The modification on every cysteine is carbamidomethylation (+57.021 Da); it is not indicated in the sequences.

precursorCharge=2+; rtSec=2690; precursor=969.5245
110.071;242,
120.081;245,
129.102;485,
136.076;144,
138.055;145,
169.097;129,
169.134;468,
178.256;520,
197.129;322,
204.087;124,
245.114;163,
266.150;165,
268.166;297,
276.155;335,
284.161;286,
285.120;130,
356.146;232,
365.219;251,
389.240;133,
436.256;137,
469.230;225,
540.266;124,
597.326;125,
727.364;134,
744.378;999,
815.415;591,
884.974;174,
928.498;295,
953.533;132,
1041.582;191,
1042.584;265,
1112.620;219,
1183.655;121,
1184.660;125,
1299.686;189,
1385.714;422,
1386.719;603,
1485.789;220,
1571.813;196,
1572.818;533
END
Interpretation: VAPVSVSDAALLAPEEIKE
Estimated probability: 99%
Alternative assignments: none
Chemical formula: C86H144N20O30
Intensity explained: 53%
Bond coverage: 11 of 18
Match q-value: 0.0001
Source protein: U3 small nucleolar ribonucleoprotein protein MPP10 (MPHOSPH10, O00566)
Assigned peaks:
* 266.150 = PVS-H2O internal
* 268.166 = b3
* 276.155 = y2
* 284.161 = PVS internal
* 356.146 = PEE internal
* 389.240 = y3
* 436.256 = b5-H2O
* 469.230 = PEEI internal
* 597.326 = PEEIK internal
* 744.378 = y6
* 815.415 = y7
* 928.498 = y8
* 1041.582 = y9
* 1112.620 = y10
* 1183.655 = y11
* 1184.660 = y11 iso1
* 1385.714 = y13
* 1386.719 = y13 iso1
* 1571.813 = y15

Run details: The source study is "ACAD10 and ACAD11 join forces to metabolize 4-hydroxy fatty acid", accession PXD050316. Sample source (organism): Homo sapiens. The sample: material: cell lysate affinity pull-down; extract: anti-HA pull-down. The digestion used Glu-C. For these measurements the instrument was Orbitrap Fusion Lumos and fragmentation was done by HCD.